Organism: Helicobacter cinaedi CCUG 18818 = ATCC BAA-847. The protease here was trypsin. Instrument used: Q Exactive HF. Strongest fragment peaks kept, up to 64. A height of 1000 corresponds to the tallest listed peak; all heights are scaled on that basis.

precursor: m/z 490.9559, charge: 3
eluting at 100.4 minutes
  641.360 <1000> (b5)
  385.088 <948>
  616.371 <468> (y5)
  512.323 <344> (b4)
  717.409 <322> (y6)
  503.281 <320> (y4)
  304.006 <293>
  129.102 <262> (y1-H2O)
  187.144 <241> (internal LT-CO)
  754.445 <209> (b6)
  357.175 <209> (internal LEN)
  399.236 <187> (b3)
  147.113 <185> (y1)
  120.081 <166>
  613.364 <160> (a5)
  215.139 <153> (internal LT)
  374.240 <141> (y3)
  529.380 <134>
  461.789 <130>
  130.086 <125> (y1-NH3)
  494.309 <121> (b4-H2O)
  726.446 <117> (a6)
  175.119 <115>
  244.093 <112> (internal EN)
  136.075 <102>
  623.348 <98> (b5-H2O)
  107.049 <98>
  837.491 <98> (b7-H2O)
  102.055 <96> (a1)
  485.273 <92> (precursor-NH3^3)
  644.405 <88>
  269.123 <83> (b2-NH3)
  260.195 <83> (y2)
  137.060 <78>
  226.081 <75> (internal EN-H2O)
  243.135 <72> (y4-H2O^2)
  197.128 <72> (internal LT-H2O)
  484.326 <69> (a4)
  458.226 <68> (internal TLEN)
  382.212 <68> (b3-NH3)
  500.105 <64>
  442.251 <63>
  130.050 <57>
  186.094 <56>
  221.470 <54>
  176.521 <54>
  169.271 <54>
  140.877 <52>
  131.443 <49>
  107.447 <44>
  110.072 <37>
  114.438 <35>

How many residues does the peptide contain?
The peptide has 12 residues.

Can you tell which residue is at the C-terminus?
Lysine, K.

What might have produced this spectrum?
ERLLELTLENIK, 99%

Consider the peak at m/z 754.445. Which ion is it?
m/z 754.445 is b6: the first 6 residues (ERLLEL), charge 1+.

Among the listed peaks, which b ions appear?
b3, b4, b5 and b6.